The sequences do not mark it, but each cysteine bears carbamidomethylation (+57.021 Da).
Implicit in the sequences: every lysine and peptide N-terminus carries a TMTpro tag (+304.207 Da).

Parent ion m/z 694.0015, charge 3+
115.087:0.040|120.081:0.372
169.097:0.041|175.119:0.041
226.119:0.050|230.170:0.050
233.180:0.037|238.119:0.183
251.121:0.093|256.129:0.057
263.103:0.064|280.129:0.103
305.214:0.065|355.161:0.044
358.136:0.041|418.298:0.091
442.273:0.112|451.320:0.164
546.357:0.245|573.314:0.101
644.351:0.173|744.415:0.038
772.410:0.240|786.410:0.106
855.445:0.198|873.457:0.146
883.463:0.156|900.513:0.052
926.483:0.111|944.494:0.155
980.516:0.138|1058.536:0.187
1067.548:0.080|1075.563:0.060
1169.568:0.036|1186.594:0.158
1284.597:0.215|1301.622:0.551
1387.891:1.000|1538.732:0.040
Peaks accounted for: 280.129 is y2 | 442.273 is b1 | 573.314 is b2 | 644.351 is b3 | 772.410 is b4 | 873.457 is b5 | 944.494 is b6 | 1058.536 is b7 | 1186.594 is b8 | 1301.622 is b9 | 263.103 is y2-NH3 | 855.445 is b5-H2O | 926.483 is b6-H2O | 1169.568 is b8-NH3 | 1284.597 is b9-NH3 | 1538.732 is b12-H2O | 744.415 is a4 | 169.097 is int. PA | 238.119 is int. PAS-H2O | 256.129 is int. PAS | 358.136 is int. NQD | 120.081 is F immonium | 305.214 is intact tag
Matches:
1) HMAQTANQDPASIMFN	99%
Modified residues: only the fixed ones; Elemental formula: C82[13C]7H139N23[15N]2O28S2; Mass error: -0.6 ppm; From protein: H(+)/Cl(-) exchange transporter 3 (Clcn3, P51792); Protein positions: 803-818; Taxon: Rattus norvegicus; Neutral mass: 2078.983 Da; Residues whose order the peaks leave open: P10-M14, F15-N16
Likely co-fragmented peptide: LQPQEISPPPTANLDR (3+, m/z 694.05): 175.119 is y1 | 546.357 is b2 | 786.410 is y7 | 883.463 is y8 | 900.513 is b5 | 980.516 is y9 | 1067.548 is y10

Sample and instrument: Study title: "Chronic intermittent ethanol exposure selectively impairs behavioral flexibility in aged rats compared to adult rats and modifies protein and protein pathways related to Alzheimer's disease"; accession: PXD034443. Sampled organism(s): Rattus norvegicus. Conditions of this sample: material: hippocampus; time: aged (70 weeks old at start); tmt mix: ethanol gavage and water gavage rats; fraction: 22. The proteins underwent trypsin digestion. Data were collected on Q Exactive HF.